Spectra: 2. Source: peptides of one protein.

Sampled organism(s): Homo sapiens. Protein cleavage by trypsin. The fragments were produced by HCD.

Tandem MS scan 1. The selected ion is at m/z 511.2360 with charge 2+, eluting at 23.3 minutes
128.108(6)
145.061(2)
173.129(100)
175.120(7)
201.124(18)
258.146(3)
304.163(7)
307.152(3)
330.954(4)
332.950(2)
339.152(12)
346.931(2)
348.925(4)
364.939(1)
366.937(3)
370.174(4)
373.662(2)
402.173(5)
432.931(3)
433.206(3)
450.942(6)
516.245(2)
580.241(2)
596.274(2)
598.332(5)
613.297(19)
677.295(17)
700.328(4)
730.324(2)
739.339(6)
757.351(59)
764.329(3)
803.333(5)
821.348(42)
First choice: SIGSPM(+15.99)EER
Confidence: confident
Peak identities: a2 = 173.129, y7-CH4SO = 757.351, y7 = 821.348, y5-CH4SO = 613.297, b2 = 201.124, y5 = 677.295, y5^2 = 339.152, y2 = 304.163, y1 = 175.120, y7-H2O = 803.333, y7-H2O^2 = 402.173, y6-CH4SO = 700.328, b3 = 258.146, y6 = 764.329, y3 = 433.206, y5-CH4SO^2 = 307.152, int(GS) = 145.061, y4-CH4SO = 516.245, y4 = 580.241, y6-H2O^2 = 373.662

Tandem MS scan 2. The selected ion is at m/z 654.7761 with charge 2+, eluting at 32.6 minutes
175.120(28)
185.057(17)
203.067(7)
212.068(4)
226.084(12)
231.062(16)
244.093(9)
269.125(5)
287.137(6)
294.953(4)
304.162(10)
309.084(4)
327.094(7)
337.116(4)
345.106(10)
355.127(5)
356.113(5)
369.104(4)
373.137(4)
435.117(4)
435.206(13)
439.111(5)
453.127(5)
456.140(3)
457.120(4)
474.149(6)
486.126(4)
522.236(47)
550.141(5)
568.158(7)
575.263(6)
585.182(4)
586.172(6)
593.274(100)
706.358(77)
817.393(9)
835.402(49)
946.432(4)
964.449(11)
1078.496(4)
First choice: DDNQ(+0.98)EIASMER
Confidence: confident
Peak identities: y5 = 593.274, y6 = 706.358, y7 = 835.402, y4 = 522.236, y1 = 175.120, b2 = 231.062, y3 = 435.206, y8 = 964.449, y2 = 304.162, b3 = 345.106, int(NQ(+0.98)) = 244.093, y7-H2O = 817.393, a2 = 203.067, b3-H2O = 327.094, b4 = 474.149, y2-NH3 = 287.137, b5-NH3 = 586.172, y5-H2O = 575.263, int(NQ(+0.98)E-H2O) = 355.127, int(NQ(+0.98)E) = 373.137, y8-H2O = 946.432, b5-H2O = 585.182, y9 = 1078.496, b4-NH3 = 457.120, b4-H2O = 456.140

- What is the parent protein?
  Intraflagellar transport protein 74 homolog (IFT74, Q96LB3).

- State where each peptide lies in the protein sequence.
  SIGSPMEER (297-305), DDNQEIASMER (314-324).

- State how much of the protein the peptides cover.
  The sequence coverage is 20 of 600 residues, equal to 3%.